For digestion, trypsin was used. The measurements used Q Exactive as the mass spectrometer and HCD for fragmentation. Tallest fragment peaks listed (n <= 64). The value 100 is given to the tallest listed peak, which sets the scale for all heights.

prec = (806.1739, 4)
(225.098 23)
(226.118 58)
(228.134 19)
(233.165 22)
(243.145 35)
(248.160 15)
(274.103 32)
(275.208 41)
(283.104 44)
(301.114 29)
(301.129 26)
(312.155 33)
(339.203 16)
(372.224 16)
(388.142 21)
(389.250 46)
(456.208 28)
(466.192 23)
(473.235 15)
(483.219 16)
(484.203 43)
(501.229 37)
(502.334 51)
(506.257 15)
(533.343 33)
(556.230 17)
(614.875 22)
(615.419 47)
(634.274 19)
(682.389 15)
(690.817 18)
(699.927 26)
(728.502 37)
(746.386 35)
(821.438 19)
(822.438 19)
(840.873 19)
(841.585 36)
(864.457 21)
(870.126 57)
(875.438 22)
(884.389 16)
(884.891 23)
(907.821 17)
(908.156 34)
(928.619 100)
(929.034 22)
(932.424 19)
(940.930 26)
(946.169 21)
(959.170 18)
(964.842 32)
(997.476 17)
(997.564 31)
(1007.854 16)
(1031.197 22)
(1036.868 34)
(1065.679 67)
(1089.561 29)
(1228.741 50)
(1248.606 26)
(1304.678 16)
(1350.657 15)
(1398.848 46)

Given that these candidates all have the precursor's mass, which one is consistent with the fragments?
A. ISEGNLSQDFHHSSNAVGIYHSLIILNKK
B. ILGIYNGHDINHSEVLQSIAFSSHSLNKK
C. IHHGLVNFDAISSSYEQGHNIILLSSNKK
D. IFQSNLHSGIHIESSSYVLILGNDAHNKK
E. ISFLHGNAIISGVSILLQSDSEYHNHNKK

Which one? A, ISEGNLSQDFHHSSNAVGIYHSLIILNKK. Match counts for b and y ions: 24 for A, 5 for B, 4 for C, 3 for D and 5 for E.

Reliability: 99%
Explained peaks: 928.619 = y8, 1065.679 = y9, 870.126 = y23 3+, 502.334 = y4, 1228.741 = y10, 615.419 = y5, 389.250 = y3, 1398.848 = y12, 283.104 = int EGN-H2O, 484.203 = b5-NH3, 275.208 = y2, 728.502 = y6, 501.229 = b5, 841.585 = y7, 243.145 = int NK, 908.156 = y24 3+ iso1, 1036.868 = y28 3+, 533.343 = y9 2+, 312.155 = b3-H2O, 964.842 = y26 3+, 274.103 = int SEG, 997.564 = y18 2+, 301.114 = int EGN, 699.927 = y12 2+, 940.930 = b18 2+, 301.129 = int YH, 225.098 = int HS, 929.034 = y17 2+, 614.875 = y10 2+, 228.134 = int NL, 932.424 = b18-NH3 2+, 907.821 = y24 3+, 997.476 = b19 2+, 372.224 = y3-NH3, 483.219 = b5-H2O, 1304.678 = y23 2+, 1007.854 = y27 3+, 473.235 = a5